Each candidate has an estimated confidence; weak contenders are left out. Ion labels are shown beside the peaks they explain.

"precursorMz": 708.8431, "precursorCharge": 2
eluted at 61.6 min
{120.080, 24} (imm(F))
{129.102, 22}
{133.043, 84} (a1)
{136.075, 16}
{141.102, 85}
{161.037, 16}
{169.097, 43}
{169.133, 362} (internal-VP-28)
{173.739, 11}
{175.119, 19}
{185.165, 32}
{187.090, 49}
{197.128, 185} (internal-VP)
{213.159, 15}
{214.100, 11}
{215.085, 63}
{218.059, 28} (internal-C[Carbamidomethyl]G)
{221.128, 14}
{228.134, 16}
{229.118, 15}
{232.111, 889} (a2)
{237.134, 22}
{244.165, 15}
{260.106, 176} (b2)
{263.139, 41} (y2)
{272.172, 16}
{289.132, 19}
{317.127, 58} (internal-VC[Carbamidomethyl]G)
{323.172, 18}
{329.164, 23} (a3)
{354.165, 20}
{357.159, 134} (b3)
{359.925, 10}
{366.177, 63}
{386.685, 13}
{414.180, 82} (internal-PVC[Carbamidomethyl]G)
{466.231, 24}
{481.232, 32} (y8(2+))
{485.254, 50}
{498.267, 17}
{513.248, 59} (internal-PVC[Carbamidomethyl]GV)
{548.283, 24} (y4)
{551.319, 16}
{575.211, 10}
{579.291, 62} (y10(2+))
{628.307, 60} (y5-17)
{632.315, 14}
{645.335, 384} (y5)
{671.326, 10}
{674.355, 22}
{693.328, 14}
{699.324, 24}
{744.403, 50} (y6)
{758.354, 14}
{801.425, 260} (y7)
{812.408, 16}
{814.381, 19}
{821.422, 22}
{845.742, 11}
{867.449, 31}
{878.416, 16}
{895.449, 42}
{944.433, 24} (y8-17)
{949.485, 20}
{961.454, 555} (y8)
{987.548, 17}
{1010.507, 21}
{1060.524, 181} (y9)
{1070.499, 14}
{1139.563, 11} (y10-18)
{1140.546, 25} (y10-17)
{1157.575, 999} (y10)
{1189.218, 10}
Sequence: C[Carbamidomethyl]VPVC[Carbamidomethyl]GVPREPF, probability 0.99
Elemental formula: C62H97N17O17S2
Matched intensity: 82%
Protein match: Complement C1s subcomponent (C1S, P09871)
Species: Homo sapiens

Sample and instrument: Species: Homo sapiens. Fragmentation technique: HCD.